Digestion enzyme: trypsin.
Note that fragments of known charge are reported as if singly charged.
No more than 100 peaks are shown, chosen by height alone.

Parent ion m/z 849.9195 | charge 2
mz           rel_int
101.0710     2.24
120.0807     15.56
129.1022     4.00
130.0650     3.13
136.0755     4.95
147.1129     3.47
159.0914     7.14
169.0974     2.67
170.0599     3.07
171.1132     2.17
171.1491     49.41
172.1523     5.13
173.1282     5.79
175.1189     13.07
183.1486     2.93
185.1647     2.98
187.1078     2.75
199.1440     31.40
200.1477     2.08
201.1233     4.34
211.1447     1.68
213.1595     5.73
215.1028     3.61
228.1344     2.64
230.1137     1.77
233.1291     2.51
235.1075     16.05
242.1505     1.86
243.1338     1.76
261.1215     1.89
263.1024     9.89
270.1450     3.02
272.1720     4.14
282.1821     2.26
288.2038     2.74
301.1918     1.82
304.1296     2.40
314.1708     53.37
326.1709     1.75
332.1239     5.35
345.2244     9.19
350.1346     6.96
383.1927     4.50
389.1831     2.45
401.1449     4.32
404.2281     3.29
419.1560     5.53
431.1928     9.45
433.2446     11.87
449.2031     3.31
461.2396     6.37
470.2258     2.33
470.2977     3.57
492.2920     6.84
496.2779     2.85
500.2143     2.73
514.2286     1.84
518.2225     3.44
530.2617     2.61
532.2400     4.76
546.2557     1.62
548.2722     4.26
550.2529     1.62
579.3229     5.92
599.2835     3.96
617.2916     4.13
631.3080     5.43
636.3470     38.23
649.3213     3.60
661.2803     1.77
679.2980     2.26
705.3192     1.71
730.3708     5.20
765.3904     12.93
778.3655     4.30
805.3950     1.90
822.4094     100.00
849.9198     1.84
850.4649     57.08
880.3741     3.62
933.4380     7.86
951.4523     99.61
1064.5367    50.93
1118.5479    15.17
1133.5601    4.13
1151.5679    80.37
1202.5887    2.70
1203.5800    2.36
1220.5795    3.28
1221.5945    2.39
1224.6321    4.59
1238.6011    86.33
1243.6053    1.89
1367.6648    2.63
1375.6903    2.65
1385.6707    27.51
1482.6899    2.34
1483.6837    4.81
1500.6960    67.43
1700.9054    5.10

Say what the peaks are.
822.4094 [y8+]; 951.4523 [y9+]; 1238.6011 [y12+]; 1151.5679 [y11+]; 1500.6960 [y14+]; 314.1708 [b3+]; 1064.5367 [y10+]; 171.1491 [a2+]; 636.3470 [y6+]; 199.1440 [b2+]; 1385.6707 [y13+]; 235.1075 [int. FS]; 120.0807 [imm. F]; 175.1189 [y1+]; 765.3904 [y7+]; 433.2446 [a4+]; 263.1024 [int. DF]; 345.2244 [y3+]; 933.4380 [y9-H2O+]; 350.1346 [int. DFS]; 492.2920 [y4+]; 461.2396 [b4+]; 579.3229 [y5+]; 173.1282 [int. SL-CO]; 332.1239 [int. DFS-H2O]; 730.3708 [b7-H2O+]; 172.1523 [a2+ iso1]; 201.1233 [int. SL]; 548.2722 [b5+]; 617.2916 [b6-H2O+]; 1133.5601 [y11-H2O+]; 215.1028 [int. VD]; 449.2031 [int. VDFS]; 1220.5795 [y12-H2O+]; 187.1078 [int. VD-CO]; 288.2038 [y2+]; 1367.6648 [y13-H2O+]; 530.2617 [b5-H2O+]; 1482.6899 [y14-H2O+]; 171.1132 [int. GL]; 200.1477 [b2+ iso1]; 849.9198 [p++]; 243.1338 [int. LE]

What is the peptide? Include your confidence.
  VVDFSSLEGEGSFGLR 99%

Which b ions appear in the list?
b2, b3, b4 and b5.

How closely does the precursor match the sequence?
-1.0 ppm, based on a calculated m/z of 849.9203.

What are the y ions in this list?
y1, y2, y3, y4, y5, y6, y7, y8, y9, y10, y11, y12, y13 and y14.

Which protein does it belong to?
Uncharacterized protein LOC104220125 (LOC104220125, A0A1U7VMT1, Nicotiana sylvestris), residues 144 to 159 (other genes whose proteins hold it: 2).